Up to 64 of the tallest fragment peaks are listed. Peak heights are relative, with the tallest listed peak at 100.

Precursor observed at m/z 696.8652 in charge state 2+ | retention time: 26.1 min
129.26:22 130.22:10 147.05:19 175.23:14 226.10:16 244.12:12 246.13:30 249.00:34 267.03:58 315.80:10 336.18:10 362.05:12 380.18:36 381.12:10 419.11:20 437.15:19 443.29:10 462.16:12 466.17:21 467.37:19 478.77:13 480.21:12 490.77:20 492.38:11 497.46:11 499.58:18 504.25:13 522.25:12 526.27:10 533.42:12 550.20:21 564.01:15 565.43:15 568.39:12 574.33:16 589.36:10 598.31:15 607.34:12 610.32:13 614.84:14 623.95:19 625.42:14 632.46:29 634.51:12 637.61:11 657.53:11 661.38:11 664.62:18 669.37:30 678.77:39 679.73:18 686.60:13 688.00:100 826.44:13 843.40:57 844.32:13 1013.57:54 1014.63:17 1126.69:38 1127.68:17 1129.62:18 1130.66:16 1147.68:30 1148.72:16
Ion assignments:
- y1 +K, 147.05
- y2 +V, 246.13
- y7, 843.40
- y8^2 +L, 478.77
- y9 +G, 1013.57
- y10 +L, 1126.69
- y10^2, 564.01
- b2 +EH, 267.03
- b3 +L, 380.18
- b4 +G, 437.15
- b5 +L, 550.20
- b10, 1147.68
- b2-18, 249.00
- b3-18, 362.05
- b4-18, 419.11
- b10-18, 1129.62
- a5, 522.25
- y5 or y11^2, 632.46
- p-18^2, 688.00
- b3 isotope, 381.12
- y7 isotope, 844.32
- y9 isotope, 1014.63
- y10 isotope, 1127.68
- b10-18 isotope, 1130.66
- b10 isotope, 1148.72
What it could be:
1. EHLGLPNRDDVK, confident
Calculated mass: 1391.7157 Da; From protein: Phosphomethylpyrimidine synthase (thiC, A0AAX3WLL3); Protein positions: 484-495; Species: Methylorubrum extorquens; Neutral mass: 1391.716 Da

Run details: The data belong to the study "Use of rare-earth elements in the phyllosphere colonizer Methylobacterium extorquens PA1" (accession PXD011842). Sample species: Methylorubrum extorquens PA1. Sample conditions: strain: PA1; material: bacterial cells. Enzyme used for proteolysis: trypsin. Spectra from Orbitrap Fusion, fragmentation method HCD. Fragment masses are of low resolution, good to about 0.5 m/z.